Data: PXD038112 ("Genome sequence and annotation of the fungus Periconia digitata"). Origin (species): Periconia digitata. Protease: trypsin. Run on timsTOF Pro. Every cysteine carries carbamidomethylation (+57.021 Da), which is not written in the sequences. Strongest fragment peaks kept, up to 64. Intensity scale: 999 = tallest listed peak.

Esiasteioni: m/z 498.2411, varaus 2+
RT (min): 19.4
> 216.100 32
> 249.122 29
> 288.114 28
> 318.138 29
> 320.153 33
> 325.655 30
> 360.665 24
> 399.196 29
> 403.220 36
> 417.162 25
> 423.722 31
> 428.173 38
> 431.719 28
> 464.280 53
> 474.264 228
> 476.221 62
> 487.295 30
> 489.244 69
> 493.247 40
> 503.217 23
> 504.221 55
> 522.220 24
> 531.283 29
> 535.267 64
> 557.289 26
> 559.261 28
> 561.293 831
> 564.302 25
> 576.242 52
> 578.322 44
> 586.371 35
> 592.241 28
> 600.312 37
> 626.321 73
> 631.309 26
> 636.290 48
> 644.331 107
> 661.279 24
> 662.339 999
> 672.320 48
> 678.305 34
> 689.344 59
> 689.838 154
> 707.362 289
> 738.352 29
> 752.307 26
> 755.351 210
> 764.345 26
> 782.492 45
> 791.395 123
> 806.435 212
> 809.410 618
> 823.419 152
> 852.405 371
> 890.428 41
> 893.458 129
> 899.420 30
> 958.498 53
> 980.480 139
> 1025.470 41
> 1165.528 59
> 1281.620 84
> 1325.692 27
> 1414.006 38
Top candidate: DAFTSAVER - 0.98
Theoretical neutral mass: 994.4720 Da; Cleavages seen: 5 of 8; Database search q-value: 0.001; Protein match: Proteasome subunit beta type (PDIGIT_LOCUS14953, A0A9W4URM3); Organism: Periconia digitata; Measured neutral mass: 994.468 Da; Order not fixed by the main ion series: D1-A2, V7-R9
Fragment assignments:
> 216.100 32 (none)
> 249.122 29 (int. FT)
> 288.114 28 (none)
> 318.138 29 (none)
> 320.153 33 (none)
> 325.655 30 (none)
> 360.665 24 (none)
> 399.196 29 (none)
> 403.220 36 (y3)
> 417.162 25 (none)
> 423.722 31 (none)
> 428.173 38 (none)
> 431.719 28 (y8-H2O^2+)
> 464.280 53 (none)
> 474.264 228 (y4)
> 476.221 62 (none)
> 487.295 30 (none)
> 489.244 69 (precursor-H2O^2+)
> 493.247 40 (none)
> 503.217 23 (none)
> 504.221 55 (none)
> 522.220 24 (b5)
> 531.283 29 (none)
> 535.267 64 (none)
> 557.289 26 (none)
> 559.261 28 (none)
> 561.293 831 (y5)
> 564.302 25 (none)
> 576.242 52 (none)
> 578.322 44 (none)
> 586.371 35 (none)
> 592.241 28 (none)
> 600.312 37 (none)
> 626.321 73 (none)
> 631.309 26 (none)
> 636.290 48 (none)
> 644.331 107 (y6-H2O)
> 661.279 24 (none)
> 662.339 999 (y6)
> 672.320 48 (none)
> 678.305 34 (none)
> 689.344 59 (none)
> 689.838 154 (none)
> 707.362 289 (none)
> 738.352 29 (none)
> 752.307 26 (none)
> 755.351 210 (none)
> 764.345 26 (none)
> 782.492 45 (none)
> 791.395 123 (y7-H2O)
> 806.435 212 (none)
> 809.410 618 (y7)
> 823.419 152 (none)
> 852.405 371 (none)
> 890.428 41 (none)
> 893.458 129 (none)
> 899.420 30 (none)
> 958.498 53 (none)
> 980.480 139 (none)
> 1025.470 41 (none)
> 1165.528 59 (none)
> 1281.620 84 (none)
> 1325.692 27 (none)
> 1414.006 38 (none)